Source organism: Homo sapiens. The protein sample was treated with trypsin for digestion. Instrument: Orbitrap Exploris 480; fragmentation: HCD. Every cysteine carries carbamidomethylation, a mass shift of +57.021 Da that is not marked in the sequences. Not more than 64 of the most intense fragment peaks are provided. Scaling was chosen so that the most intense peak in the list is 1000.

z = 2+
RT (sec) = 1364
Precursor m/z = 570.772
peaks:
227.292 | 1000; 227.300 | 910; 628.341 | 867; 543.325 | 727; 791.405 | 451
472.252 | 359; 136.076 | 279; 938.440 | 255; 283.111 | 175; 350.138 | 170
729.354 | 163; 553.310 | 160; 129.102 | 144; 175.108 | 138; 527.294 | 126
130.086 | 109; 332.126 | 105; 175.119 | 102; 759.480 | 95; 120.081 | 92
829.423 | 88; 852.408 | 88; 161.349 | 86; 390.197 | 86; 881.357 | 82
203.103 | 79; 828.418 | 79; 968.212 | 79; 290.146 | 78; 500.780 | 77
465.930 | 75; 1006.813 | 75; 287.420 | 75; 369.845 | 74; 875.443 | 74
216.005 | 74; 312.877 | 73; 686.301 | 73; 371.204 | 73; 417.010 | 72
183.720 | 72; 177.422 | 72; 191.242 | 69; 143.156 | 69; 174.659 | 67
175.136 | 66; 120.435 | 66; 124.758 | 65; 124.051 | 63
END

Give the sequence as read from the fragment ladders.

Precursor (2+) at m/z 570.772: neutral mass 1139.529 Da.

Start at 19.018 (water plus a proton) and follow the y series from the C-terminus:
y1 175.119: +156.101 = R
y2 290.146: +115.027 = D
y 628.341: +338.195 = an unread stretch
y 791.405: +163.064 = Y
y 938.440: +147.035 = M(+15.99)
The gap from the last y ion to the whole peptide (MH+) is 202.10, which corresponds to a gap, perhaps A + M, or T + T

Starting from a proton (1.007), the b series reads from the N-terminus:
b2 203.103: +202.096 = a gap, perhaps A + M, or T + T
b3 350.138: +147.035 = M(+15.99)

These singly charged ions give only part of the sequence: (202.096 Da)M(+15.99)Y(338.195 Da)DR.

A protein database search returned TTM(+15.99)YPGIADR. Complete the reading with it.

Gap 202.096 -> TT (202.095)
Gap 338.195 -> PGIA (338.195)
The whole peptide comes to 1139.528 Da, against 1139.529 measured.

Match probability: 99%
Interpreted peaks: 628.34 -> y6 | 791.41 -> y7 | 136.08 -> Imm-Y | 938.44 -> y8 | 350.14 -> b3 | 175.11 -> a2 | 332.13 -> b3-H2O | 175.12 -> y1 | 203.10 -> b2 | 290.15 -> y2